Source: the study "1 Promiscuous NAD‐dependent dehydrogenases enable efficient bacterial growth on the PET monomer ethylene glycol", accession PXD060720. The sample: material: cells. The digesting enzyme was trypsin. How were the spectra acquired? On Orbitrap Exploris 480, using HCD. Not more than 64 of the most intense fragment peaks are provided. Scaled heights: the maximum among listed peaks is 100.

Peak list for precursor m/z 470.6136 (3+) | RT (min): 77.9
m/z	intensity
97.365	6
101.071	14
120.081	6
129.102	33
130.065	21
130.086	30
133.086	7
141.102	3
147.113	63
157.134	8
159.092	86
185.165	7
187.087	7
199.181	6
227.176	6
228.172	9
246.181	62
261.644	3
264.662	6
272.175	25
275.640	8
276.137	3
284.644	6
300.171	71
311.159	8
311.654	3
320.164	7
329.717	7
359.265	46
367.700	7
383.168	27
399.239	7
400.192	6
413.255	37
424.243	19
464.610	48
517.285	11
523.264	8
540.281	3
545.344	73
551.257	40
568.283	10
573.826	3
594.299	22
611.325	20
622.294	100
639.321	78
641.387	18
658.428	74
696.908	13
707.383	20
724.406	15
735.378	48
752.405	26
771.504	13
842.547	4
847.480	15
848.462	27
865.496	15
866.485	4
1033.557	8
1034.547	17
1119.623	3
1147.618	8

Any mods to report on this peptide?
No reportable modification.

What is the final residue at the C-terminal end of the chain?
That is lysine (K).

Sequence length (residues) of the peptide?
A total of 12 residues.

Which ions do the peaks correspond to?
147.113 y1, 246.181 y2, 359.265 y3, 545.344 y4, 658.428 y5, 329.717 y5++, 842.547 y7, 641.387 y11++, 400.192 b3, 568.283 b5, 284.644 b5++, 639.321 b6, 320.164 b6++, 752.405 b7, 865.496 b8, 129.102 y1-H2O, 130.086 y1-NH3, 228.172 y2-H2O, 264.662 y4-NH3++, 383.168 b3-NH3, 551.257 b5-NH3, 275.640 b5-H2O++, 622.294 b6-NH3, 311.159 b6-H2O++, 311.654 b6-NH3++, 735.378 b7-NH3, 367.700 b7-H2O++, 847.480 b8-H2O, 848.462 b8-NH3, 424.243 b8-H2O++, 1033.557 b9-H2O, 1034.547 b9-NH3, 517.285 b9-H2O++, 1147.618 b10-NH3, 573.826 b10-H2O++, 101.071 a1, 611.325 a6, 724.406 a7, 464.610 parent-H2O+++, 199.181 IL-CO internal, 227.176 IL internal, 272.175 LW-CO internal, 300.171 LW internal, 399.239 WLV internal, 413.255 ILW internal, 159.092 imm W

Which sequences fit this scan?
QDRPAAILWLVK (0.99)

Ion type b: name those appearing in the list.
b3, b5, b6, b7 and b8.